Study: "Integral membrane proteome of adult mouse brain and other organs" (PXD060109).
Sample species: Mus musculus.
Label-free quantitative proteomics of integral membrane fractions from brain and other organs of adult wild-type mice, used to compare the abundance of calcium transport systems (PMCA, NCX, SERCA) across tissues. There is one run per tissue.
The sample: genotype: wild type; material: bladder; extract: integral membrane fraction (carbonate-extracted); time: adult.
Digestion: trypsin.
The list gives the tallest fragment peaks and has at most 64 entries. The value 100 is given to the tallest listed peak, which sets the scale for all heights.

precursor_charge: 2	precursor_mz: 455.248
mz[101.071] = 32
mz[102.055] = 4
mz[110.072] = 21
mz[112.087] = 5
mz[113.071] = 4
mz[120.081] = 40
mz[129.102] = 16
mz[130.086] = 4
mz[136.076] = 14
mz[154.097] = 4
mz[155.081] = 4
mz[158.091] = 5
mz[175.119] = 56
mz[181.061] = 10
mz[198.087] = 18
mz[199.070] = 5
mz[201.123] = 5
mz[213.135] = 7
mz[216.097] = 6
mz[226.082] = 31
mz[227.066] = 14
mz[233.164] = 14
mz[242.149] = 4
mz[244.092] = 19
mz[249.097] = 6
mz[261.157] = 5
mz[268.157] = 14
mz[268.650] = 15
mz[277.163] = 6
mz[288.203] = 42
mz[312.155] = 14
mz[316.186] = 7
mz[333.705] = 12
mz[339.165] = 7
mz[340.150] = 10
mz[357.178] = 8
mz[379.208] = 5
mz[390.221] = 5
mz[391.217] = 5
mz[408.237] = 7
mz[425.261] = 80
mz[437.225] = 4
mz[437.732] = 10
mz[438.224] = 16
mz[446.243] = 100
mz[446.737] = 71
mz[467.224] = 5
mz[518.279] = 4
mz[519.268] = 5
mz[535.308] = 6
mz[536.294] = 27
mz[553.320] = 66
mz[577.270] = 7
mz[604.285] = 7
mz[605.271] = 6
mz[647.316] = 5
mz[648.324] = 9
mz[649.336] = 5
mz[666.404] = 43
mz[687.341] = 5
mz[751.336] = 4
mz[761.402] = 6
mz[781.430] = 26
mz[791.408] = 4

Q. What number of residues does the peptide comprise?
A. The peptide has 7 residues.

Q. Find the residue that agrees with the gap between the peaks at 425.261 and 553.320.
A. The peaks are 128.059 apart, matching glutamine (Q) with residue mass 128.059.

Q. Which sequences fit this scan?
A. QDIQHLR
Confidence: secure

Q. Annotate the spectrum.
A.
m/z 446.243: precursor-H2O(2+)
m/z 425.261: y3
m/z 446.737: precursor-NH3(2+)
m/z 553.320: y4
m/z 175.119: y1
m/z 666.404: y5
m/z 288.203: y2
m/z 101.071: a1
m/z 226.082: b2-H2O
m/z 536.294: y4-NH3
m/z 781.430: y6
m/z 110.072: immonium H
m/z 244.092: b2
m/z 268.650: y4-NH3(2+)
m/z 227.066: b2-NH3
m/z 333.705: y5(2+)
m/z 340.150: b3-NH3
m/z 357.178: b3
m/z 408.237: y3-NH3
m/z 604.285: b5-H2O
m/z 339.165: b3-H2O
m/z 277.163: y4(2+)
m/z 535.308: y4-H2O
m/z 605.271: b5-NH3
m/z 216.097: a2
m/z 467.224: b4-H2O
m/z 391.217: y6(2+)
m/z 158.091: y1-NH3
m/z 379.208: int(IQH)
m/z 112.087: immonium R-NH3
m/z 242.149: int(IQ)

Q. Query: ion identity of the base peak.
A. The peak at m/z 446.243 is the ion precursor-H2O(2+), which here means the whole peptide after loss of water.

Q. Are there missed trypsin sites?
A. There are none.